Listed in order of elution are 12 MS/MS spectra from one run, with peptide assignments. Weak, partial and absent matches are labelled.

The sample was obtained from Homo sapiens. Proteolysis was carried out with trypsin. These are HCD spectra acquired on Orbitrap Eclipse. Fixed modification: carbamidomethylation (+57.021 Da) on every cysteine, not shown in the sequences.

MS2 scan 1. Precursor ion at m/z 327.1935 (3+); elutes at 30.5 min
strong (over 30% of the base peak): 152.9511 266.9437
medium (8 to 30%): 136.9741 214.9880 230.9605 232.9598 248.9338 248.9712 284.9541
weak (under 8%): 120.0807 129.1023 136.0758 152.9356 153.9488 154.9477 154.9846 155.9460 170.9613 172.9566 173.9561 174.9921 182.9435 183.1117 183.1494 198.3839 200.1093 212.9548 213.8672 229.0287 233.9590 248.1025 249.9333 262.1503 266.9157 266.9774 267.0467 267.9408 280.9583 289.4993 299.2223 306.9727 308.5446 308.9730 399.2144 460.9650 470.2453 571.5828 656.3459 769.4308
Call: LPLSVAHSR (strong)
Explained intensity: 6%; Bond coverage: 6 of 8; Residues the ladder does not order: S4-V5, S8-R9
Peak assignments:
183.1494 → a2
200.1093 → y3²⁺
262.1503 → y2
289.4993 → y8³⁺
470.2453 → y4
656.3459 → y6
769.4308 → y7

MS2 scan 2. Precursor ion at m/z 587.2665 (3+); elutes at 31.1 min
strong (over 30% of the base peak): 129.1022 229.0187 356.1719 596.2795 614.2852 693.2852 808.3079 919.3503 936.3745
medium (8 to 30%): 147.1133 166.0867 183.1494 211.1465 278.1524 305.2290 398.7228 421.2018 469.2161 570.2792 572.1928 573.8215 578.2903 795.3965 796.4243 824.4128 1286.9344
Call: ASRDPSPIQDGNEDMK (strong)
Explained intensity: 65%; Bond coverage: 7 of 15; Residues the ladder does not order: A1-S6, G11-D14
Peak assignments:
129.1022 → y1-H2O
147.1133 → y1
278.1524 → y2
356.1719 → b7²⁺
596.2795 → b6-H2O
614.2852 → b6
693.2852 → y6
796.4243 → a8
808.3079 → y7
824.4128 → b8
919.3503 → y8-NH3
936.3745 → y8

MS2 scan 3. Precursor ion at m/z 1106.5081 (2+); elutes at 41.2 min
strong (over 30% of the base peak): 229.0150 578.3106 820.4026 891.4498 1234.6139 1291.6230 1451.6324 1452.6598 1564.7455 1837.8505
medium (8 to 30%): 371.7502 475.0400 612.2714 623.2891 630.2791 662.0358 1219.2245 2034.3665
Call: SSSISGEICGSQQAGGGAGTTTAK (strong)
Explained intensity: 68%; Bond coverage: 8 of 23; Residues the ladder does not order: S1-I4, S5-E7, S11-Q13, G15-A18, G19-K24
Peak assignments:
578.3106 → y6
630.2791 → b7-H2O
820.4026 → y10
891.4498 → y11
1234.6139 → y14
1291.6230 → y15
1451.6324 → y16
1564.7455 → y17
1837.8505 → y20

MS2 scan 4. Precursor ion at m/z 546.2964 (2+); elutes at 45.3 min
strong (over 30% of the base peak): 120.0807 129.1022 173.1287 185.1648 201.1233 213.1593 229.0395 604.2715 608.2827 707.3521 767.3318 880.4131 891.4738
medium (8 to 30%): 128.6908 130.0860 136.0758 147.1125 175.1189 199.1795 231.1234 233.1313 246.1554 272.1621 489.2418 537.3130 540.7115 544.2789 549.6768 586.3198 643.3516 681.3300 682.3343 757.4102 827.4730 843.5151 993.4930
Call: SLALVM(+15.99)SQAR (very strong)
Explained intensity: 31%; Bond coverage: 6 of 9; Residues the ladder does not order: S1-L2, M6-Q8
Peak assignments:
173.1287 → a2
175.1189 → y1
201.1233 → b2
246.1554 → y2
272.1621 → b3
608.2827 → y5
643.3516 → y6-CH4SO
707.3521 → y6
827.4730 → y8-CH4SO
891.4738 → y8

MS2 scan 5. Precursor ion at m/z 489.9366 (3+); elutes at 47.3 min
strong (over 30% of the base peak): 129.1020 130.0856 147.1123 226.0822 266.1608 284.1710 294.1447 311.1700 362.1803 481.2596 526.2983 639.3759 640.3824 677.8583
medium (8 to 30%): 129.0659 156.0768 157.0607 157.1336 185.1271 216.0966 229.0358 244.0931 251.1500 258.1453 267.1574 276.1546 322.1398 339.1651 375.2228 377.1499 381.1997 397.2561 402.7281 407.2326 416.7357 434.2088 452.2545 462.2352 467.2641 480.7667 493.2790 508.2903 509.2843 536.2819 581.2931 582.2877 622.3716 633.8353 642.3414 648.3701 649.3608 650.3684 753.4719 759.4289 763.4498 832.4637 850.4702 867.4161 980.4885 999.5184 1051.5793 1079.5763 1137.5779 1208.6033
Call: IAQRPGPMELVEK (very strong)
Explained intensity: 27%; Bond coverage: 7 of 12; Residues the ladder does not order: Q3-R4, P5-E9
Peak assignments:
129.1020 → y1-H2O
130.0856 → y1-NH3
147.1123 → y1
157.1336 → a2
185.1271 → b2
258.1453 → y2-H2O
276.1546 → y2
375.2228 → y3
642.3414 → y11²⁺
677.8583 → y12²⁺
980.4885 → b9
999.5184 → y9

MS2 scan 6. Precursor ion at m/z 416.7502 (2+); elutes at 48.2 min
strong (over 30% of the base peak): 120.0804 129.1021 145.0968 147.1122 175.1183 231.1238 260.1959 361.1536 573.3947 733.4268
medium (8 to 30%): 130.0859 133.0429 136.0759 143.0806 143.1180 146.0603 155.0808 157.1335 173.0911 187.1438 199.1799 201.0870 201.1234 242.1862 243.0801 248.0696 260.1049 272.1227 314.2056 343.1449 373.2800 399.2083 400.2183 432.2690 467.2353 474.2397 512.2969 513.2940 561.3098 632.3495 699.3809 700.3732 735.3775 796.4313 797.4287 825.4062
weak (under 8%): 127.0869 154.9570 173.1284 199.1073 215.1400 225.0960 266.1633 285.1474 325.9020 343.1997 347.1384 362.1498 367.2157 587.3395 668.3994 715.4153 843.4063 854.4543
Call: VCSLILK (very strong)
Explained intensity: 42%; Bond coverage: 6 of 6; Residues the ladder does not order: none
Peak assignments:
129.1021 → y1-H2O
130.0859 → y1-NH3
133.0429 → immonium C(cam)
147.1122 → y1
242.1862 → y2-H2O
260.1049 → b2
260.1959 → y2
314.2056 → internal-SLI
343.1449 → internal-CSL-H2O
347.1384 → b3
361.1536 → internal-CSL
367.2157 → y6²⁺
373.2800 → y3
474.2397 → internal-CSLI
573.3947 → y5
715.4153 → y6-H2O
733.4268 → y6

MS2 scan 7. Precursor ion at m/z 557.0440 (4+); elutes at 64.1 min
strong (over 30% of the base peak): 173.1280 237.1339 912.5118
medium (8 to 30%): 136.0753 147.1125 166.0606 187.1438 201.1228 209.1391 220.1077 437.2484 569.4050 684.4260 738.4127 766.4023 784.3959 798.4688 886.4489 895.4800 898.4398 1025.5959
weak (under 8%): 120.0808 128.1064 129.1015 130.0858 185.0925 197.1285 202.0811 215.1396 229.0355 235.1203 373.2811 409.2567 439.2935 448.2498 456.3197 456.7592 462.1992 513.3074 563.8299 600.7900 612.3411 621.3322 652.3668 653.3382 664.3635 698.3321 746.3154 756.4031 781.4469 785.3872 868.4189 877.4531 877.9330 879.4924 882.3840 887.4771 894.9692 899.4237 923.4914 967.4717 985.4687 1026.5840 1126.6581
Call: EQLHLYDTRGLQEGVELPK (weak)
Peak assignments:
129.1015 → y1-H2O
130.0858 → y1-NH3
136.0753 → immonium Y
147.1125 → y1
621.3322 → b5
756.4031 → a6
766.4023 → b6-H2O
784.3959 → b6
882.3840 → b7-NH3
899.4237 → b7

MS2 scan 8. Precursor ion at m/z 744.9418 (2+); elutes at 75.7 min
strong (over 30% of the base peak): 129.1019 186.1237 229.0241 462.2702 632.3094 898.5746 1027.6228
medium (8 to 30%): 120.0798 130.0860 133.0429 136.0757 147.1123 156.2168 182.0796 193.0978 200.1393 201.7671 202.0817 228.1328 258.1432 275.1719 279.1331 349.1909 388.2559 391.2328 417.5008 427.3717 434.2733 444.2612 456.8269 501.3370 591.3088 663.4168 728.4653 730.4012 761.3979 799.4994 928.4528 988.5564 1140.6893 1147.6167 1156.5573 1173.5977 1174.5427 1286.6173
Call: YGKLEVANLLLQK (very strong)
Explained intensity: 62%; Bond coverage: 10 of 12; Residues the ladder does not order: G2-K3, N8-L9
Peak assignments:
129.1019 → y1-H2O
130.0860 → y1-NH3
136.0757 → immonium Y
147.1123 → y1
186.1237 → internal-GK
193.0978 → a2
200.1393 → internal-NL-CO
228.1328 → internal-NL
258.1432 → y2-NH3
275.1719 → y2
349.1909 → b3
388.2559 → y3
434.2733 → a4
444.2612 → b4-H2O
462.2702 → b4
501.3370 → y4
591.3088 → b5
663.4168 → y12²⁺
728.4653 → y6
799.4994 → y7
898.5746 → y8
988.5564 → b9
1027.6228 → y9
1140.6893 → y10

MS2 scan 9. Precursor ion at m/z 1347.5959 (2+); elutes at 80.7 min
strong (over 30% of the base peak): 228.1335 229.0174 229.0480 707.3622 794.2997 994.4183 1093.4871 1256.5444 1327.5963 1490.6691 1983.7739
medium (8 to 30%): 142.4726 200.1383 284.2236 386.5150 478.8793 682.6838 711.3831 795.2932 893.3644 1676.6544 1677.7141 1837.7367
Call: NIVQQQFCGEYAYVTVCNQCGR (strong)
Explained intensity: 51%; Bond coverage: 9 of 21; Residues the ladder does not order: N1-I2, V3-Q6, F7-E10, C17-R22
Peak assignments:
200.1383 → a2
228.1335 → b2
711.3831 → b6
794.2997 → y6
893.3644 → y7
994.4183 → y8
1093.4871 → y9
1256.5444 → y10
1327.5963 → y11
1490.6691 → y12

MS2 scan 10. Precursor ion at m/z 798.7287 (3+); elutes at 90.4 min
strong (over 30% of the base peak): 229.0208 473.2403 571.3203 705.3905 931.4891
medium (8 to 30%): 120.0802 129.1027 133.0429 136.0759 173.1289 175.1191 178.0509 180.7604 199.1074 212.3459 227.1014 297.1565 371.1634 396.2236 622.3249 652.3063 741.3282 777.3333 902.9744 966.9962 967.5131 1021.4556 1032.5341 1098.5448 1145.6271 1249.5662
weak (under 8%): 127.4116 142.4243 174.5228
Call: ISGGSGSGSSPFLDLTPEPGAAVYK (strong)
Explained intensity: 61%; Bond coverage: 6 of 24; Residues the ladder does not order: I1-S10, P11-F12, L13-D14, P17-E18, P19-K25
Peak assignments:
120.0802 → immonium F
129.1027 → y1-H2O
136.0759 → immonium Y
173.1289 → a2
199.1074 → internal-TP
227.1014 → internal-PE
297.1565 → b4-H2O
396.2236 → internal-PGAAV
473.2403 → internal-PFLD
705.3905 → y7
777.3333 → b10
931.4891 → y9
1021.4556 → b12
1032.5341 → y10
1145.6271 → y11
1249.5662 → b14

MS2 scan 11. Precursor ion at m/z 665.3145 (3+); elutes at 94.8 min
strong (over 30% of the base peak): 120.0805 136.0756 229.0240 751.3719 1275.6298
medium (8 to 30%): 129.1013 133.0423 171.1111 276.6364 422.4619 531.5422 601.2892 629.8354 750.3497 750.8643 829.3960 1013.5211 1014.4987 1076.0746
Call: IGYCPQFDALLDHMTGR (strong)
Explained intensity: 54%; Bond coverage: 6 of 16; Residues the ladder does not order: I1-G2, Y3-C4, P5-Q6, F7-D8, A9-L10, L11-D12, H13-R17
Peak assignments:
120.0805 → immonium F
133.0423 → immonium C(cam)
136.0756 → immonium Y
171.1111 → b2
601.2892 → y5
750.8643 → y13²⁺
751.3719 → y13²⁺ M+1
829.3960 → y7
1013.5211 → y9
1275.6298 → y11

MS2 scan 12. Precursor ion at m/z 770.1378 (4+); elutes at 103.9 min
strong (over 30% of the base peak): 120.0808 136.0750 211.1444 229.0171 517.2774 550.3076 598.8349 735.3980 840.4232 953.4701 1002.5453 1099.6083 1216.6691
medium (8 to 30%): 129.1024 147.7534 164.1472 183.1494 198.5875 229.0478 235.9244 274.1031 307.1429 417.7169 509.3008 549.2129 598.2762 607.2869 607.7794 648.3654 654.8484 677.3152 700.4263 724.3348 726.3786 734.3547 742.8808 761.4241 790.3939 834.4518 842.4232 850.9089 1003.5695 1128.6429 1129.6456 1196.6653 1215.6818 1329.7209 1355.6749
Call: FSPIEEAKDVESDLASYPPPAVSSSLVSR (strong)
Explained intensity: 40%; Bond coverage: 5 of 28; Residues the ladder does not order: F1-D13, L14-Y17, P19-V22, S24-R29
Peak assignments:
120.0808 → immonium F
136.0750 → immonium Y
183.1494 → internal-PI-CO
211.1444 → internal-PI
550.3076 → y11²⁺
598.8349 → y12²⁺
648.3654 → y6
724.3348 → b13²⁺
735.3980 → y7
850.9089 → b16-H2O²⁺
1099.6083 → y11
1196.6653 → y12